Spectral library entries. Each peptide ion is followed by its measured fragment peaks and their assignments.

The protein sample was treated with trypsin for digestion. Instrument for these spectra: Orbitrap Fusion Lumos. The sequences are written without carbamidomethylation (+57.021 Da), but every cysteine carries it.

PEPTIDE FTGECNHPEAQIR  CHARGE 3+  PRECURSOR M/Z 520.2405
```text
"133.043","19" = imm C(cam)
"136.076","17"
"147.113","18"
"159.076","19" = int. TG
"171.113","14"
"175.119","53" = y1
"176.107","195"
"186.091","22"
"187.072","15" = int. GE
"221.129","162" = a2
"244.166","14"
"249.124","42" = b2
"252.110","13" = int. NH
"275.081","16" = int. CN
"288.204","16" = y2
"299.062","18"
"317.176","14"
"412.141","17" = int. CNH
"416.261","16" = y3
"425.731","51" = y7^2
"456.253","13"
"461.217","16"
"487.300","100" = y4
"497.312","21"
"553.183","24"
"570.209","104"
"598.205","69"
"599.118","26"
"616.342","57" = y5
"643.316","21"
"646.793","14" = y11-18^2
"650.330","20"
"654.235","13"
"671.258","47"
"681.242","20"
"696.370","30" = y6-17
"697.321","23" = y12-18^2
"699.253","42"
"713.394","999" = y6
"740.372","95"
"764.361","27"
"806.419","15"
"824.417","18"
"832.441","28" = y7-18
"850.454","129" = y7
"901.472","15"
"905.465","20"
"930.437","34"
"964.495","100" = y8
"1023.390","22"
"1107.499","69" = y9-17
"1124.517","179"
"1218.532","17"
"1235.563","60" = y10-18
"1253.570","56" = y10
"1275.559","30"
"1293.567","165" = y11-17
"1310.591","597" = y11
"1358.735","29"
"1394.619","92" = y12-17
"1404.606","22"
"1411.639","368" = y12
"1421.622","39"
"1455.798","18"
```
How sure: 0.99

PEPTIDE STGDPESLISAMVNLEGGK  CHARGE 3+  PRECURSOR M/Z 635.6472
```text
"153.097","54"
"161.092","123" = a2
"189.087","153" = b2
"199.108","57" = int. PE-28
"201.105","101"
"201.124","56" = int. SL
"203.121","63"
"204.134","57" = y2
"207.113","174"
"214.118","53" = int. VN
"227.103","202" = int. PE
"228.135","53" = int. NL
"229.100","87"
"261.156","294" = y3
"272.171","66"
"290.118","65" = int. SAM
"294.181","192"
"296.124","157" = int. PES-18
"300.138","111"
"310.213","74"
"314.135","193" = int. PES
"345.160","65" = int. MVN
"357.176","52" = int. NLE
"361.136","110" = b4
"372.187","122" = y4-18
"390.199","279" = y4
"399.219","70"
"407.266","263"
"409.208","118"
"427.219","168" = int. PESL
"478.337","55"
"490.280","50"
"503.282","226" = y5
"506.334","174"
"540.302","99" = int. PESLI
"587.232","70" = b6
"599.280","58"
"600.295","124" = y6-17
"607.380","96"
"617.324","789" = y6
"637.348","222"
"638.241","105"
"656.253","253" = b7-18
"674.264","300" = b7
"716.392","812" = y7
"733.316","62"
"736.417","179"
"751.325","144"
"769.334","271" = b8-18
"787.349","637" = b8
"807.452","383"
"847.432","691" = y8
"894.564","212"
"900.432","93" = b9
"918.473","397" = y9
"938.493","218"
"969.448","97" = b10-18
"987.477","98"
"1005.505","999" = y10
"1035.545","122"
"1036.548","503"
"1040.487","82" = b11-18
"1058.500","75" = b11
"1118.582","236" = y11
```
How sure: 0.99

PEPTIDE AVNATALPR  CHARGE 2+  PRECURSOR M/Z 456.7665
```text
"110.071","43"
"120.081","42"
"129.102","102"
"130.086","33"
"136.076","92"
"141.066","31"
"143.118","562" = a2
"145.097","42" = int. AT-28
"147.113","55"
"155.082","21" = int. AT-18
"158.092","125" = y1-17
"171.113","208" = b2
"173.092","126" = int. AT
"175.119","117" = y1
"183.149","21"
"186.087","83" = int. NA
"197.129","19"
"199.108","19"
"214.119","40" = int. VN
"226.119","24"
"240.135","34"
"244.165","26"
"255.145","214" = y2-17
"269.124","39"
"272.172","200" = y2
"273.120","43"
"283.144","53"
"285.156","150" = b3
"286.134","50"
"313.151","23"
"325.188","28"
"340.162","60"
"343.136","47"
"344.157","32"
"358.173","34" = int. NATA
"368.229","29" = y3-17
"385.255","145" = y3
"399.271","22"
"412.220","44"
"423.272","23"
"429.247","24"
"434.200","40"
"440.215","44" = b5-17
"487.252","42"
"502.252","29"
"513.310","31"
"539.329","25" = y5-18
"557.341","547" = y5
"571.261","64"
"603.302","20"
"610.368","40" = y6-18
"628.378","338" = y6
"638.363","70"
"670.325","28"
"707.382","28"
"708.376","45"
"711.379","36"
"724.409","102" = y7-18
"725.397","251" = y7-17
"741.363","47"
"742.420","999" = y7
"753.385","31"
"824.465","20" = y8-17
"852.459","51"
```
How sure: 0.99